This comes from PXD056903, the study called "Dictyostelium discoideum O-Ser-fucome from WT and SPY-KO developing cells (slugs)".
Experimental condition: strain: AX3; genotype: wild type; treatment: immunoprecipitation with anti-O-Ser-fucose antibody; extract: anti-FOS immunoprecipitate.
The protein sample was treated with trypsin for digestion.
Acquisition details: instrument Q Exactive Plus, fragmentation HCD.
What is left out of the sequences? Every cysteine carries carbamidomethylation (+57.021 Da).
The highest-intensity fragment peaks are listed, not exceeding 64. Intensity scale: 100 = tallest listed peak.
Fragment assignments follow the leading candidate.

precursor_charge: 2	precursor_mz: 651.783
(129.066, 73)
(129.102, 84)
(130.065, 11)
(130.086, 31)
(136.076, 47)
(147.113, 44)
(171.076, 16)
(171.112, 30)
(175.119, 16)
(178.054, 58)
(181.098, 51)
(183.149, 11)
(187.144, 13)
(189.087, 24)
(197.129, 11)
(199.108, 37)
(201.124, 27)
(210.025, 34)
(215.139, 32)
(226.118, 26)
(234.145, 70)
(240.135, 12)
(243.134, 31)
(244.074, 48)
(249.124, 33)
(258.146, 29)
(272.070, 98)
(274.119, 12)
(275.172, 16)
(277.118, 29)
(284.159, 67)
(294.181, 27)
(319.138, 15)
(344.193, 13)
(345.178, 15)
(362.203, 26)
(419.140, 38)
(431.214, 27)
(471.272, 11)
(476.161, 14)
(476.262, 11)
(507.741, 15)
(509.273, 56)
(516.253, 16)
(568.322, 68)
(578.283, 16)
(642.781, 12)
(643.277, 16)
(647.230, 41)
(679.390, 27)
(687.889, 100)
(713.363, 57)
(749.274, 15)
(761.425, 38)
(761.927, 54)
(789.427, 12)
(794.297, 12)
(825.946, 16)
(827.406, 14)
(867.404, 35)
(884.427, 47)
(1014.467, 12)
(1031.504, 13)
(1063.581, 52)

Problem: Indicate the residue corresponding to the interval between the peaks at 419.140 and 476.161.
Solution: A gap of 57.021 fits glycine (G), residue mass 57.021.

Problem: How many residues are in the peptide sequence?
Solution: A total of 11 residues.

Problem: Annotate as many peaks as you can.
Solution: y1 = 147.11; y2 = 234.15; y3 = 362.20; y4 = 509.27; y6 = 713.36; y7 = 827.41; y8 = 884.43; y9 = 1031.50; y9(2+) = 516.25; b2 = 272.07; b3 = 419.14; b4 = 476.16; b6 = 647.23; b7 = 794.30; y1-H2O = 129.10; y1-NH3 = 130.09; y3-H2O = 344.19; y3-NH3 = 345.18; y8-NH3 = 867.40; y9-NH3 = 1014.47; y9-NH3(2+) = 507.74; a2 = 244.07; precursor-H2O(2+) = 642.78; precursor-NH3(2+) = 643.28; FGN internal = 319.14

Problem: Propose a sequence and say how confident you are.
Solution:
- (pyro)-QCFGNGFFQSK, very high, 99%